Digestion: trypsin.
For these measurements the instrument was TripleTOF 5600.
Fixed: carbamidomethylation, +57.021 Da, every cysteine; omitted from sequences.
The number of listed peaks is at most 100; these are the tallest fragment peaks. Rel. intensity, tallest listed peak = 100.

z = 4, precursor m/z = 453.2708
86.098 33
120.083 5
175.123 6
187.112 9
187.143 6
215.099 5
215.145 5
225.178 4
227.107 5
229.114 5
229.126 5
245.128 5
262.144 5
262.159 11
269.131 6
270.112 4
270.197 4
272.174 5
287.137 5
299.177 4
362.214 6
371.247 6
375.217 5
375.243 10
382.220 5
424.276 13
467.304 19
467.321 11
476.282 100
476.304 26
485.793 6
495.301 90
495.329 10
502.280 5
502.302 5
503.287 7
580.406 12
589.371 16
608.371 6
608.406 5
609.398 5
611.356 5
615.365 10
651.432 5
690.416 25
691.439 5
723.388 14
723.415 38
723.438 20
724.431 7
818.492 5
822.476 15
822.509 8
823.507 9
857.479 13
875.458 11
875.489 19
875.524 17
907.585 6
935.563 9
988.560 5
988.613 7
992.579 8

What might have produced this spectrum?
RLPGAIDVIGQTITISR (high)

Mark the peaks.
| m/z | ion |
|---|---|
| 86.098 | Imm-L/I |
| 175.123 | b3-H2O++ |
| 245.128 | y2-NH3 |
| 270.197 | b2 |
| 287.137 | int(GQT) |
| 362.214 | b7++ |
| 476.282 | y4 |
| 485.793 | y9-H2O++ |
| 495.301 | b5 |
| 589.371 | y5 |
| 611.356 | b12++ |
| 690.416 | y6 |
| 723.415 | b7 |
| 822.476 | b8 |
| 857.479 | y8-H2O |
| 875.489 | y8 |
| 935.563 | b9 |
| 988.560 | y9 |
| 992.579 | b10 |